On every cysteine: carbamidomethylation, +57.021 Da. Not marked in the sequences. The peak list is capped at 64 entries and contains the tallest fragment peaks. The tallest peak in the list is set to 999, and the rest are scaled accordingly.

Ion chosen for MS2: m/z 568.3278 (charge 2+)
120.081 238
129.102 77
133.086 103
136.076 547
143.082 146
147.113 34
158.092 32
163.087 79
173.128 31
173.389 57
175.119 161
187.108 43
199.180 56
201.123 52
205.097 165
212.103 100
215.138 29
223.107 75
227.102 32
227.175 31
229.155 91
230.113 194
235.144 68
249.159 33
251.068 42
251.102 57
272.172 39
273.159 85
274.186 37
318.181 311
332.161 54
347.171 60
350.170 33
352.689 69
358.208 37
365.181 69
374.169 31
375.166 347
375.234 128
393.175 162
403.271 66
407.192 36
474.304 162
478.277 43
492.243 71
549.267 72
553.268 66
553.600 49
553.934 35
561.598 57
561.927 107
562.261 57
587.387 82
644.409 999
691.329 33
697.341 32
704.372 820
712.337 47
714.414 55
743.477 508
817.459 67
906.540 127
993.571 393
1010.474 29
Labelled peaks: {"y6+": 644.41, "imm. Y": 136.08, "y7+": 743.48, "y9+": 993.57, "b3-H2O+": 375.17, "b2+": 230.11, "b3+": 393.18, "y4+": 474.30, "y1+": 175.12, "b1+": 143.08, "y3+": 375.23, "y8+": 906.54, "b2-H2O+": 212.10, "y5+": 587.39, "int SY-CO": 223.11, "b5+": 549.27, "b4+": 492.24, "a3+": 365.18, "int SY": 251.10, "int SYV-H2O": 332.16, "int VT": 201.12, "y2+": 274.19, "y3-NH3+": 358.21, "int SYVG": 407.19, "int SYV": 350.17, "y1-NH3+": 158.09, "int VT-CO": 173.13}
Likeliest peptide: [Carbamyl]-VSYVGLVTVR, probability 85%
PTMs: carbamylation on the N-terminus | Calculated monoisotopic mass: 1134.6397 Da | Intensity explained: 59% | Backbone bonds with an ion: 9 of 9 | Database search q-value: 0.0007 | Precursor neutral mass: 1134.641 Da | Order not shown by the fragments: none

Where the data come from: Label-free metaproteomics of stool microbes from healthy volunteers and ulcerative colitis patients, run in parallel with 16S rRNA sequencing, to find proteins differing between the groups. A subset of samples was also enriched with a biotinylated fluorophosphonate probe to profile active serine hydrolases. Conditions of this sample: organism: human gut microbiota; material: fecal microbes (stool). Digestion protease: trypsin. Acquisition: HCD on Orbitrap Fusion.